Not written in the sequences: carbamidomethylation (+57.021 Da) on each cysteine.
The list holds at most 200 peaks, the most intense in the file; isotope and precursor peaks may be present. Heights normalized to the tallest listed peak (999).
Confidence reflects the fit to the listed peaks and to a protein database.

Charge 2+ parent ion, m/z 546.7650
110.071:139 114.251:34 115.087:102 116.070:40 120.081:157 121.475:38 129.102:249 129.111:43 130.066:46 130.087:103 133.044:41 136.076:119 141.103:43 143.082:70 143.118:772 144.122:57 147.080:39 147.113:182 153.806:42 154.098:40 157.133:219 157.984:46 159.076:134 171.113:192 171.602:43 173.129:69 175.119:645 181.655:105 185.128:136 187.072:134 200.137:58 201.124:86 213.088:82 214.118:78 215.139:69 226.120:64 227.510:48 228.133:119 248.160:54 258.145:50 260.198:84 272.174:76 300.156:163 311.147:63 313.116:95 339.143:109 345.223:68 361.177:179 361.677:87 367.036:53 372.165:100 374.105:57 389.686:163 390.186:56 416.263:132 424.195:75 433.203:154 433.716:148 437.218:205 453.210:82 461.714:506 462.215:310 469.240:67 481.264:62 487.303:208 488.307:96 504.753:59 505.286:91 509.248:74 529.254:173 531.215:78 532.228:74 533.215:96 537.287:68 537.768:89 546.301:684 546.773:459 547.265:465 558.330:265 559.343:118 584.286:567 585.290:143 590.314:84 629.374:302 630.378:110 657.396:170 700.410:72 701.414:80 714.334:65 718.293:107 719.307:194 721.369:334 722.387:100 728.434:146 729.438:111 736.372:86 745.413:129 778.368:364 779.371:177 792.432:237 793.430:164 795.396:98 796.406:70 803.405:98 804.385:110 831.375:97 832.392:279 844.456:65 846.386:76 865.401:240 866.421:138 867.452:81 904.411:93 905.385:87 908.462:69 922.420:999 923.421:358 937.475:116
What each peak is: y1 +R 175.119 | y3 +FD 437.218 | y4 +F 584.286 | y5^2 +H 361.177 | y6 +G 778.368 | y6^2 389.686 | y7 +S 865.401 | y7^2 433.203 | y8 +G 922.420 | y8^2 461.714 | b2 +GL 171.113 | b3 +G 228.133 | b6 +SGH 509.248 | y7-H2O^2 424.195 | y8-H2O 904.411 | y8-NH3 905.385 | a2 143.118 | a3 200.137 | precursor-H2O^2 537.768 | internal-LGS 258.145 | internal-GSGH 339.143 | immonium H 110.071 | immonium F 120.081 | a2 iso1 144.122 | y5^2 iso1 361.677 | y6^2 iso1 390.186 | y8^2 iso1 462.215 | y4 iso1 585.290 | y6 iso1 779.371 | y8 iso1 923.421
Sequence: GLGSGHFFDR (confident)
PTMs: none
Formula: C49H69N15O14
Theoretical neutral mass: 1091.5148 Da
Mass error: +0.6 ppm
Intensity explained: 41%
Cleavages seen: 7 of 9
Taxon: Mycobacterium tuberculosis
Measured neutral mass: 1091.515 Da
Residues the ladder does not order: G1-L2, F8-D9

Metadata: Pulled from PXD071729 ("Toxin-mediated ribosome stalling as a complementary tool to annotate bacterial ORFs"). The sample material stems from Mycobacterium tuberculosis H37Rv. The digest was prepared with trypsin. The measurements were made on Orbitrap Eclipse.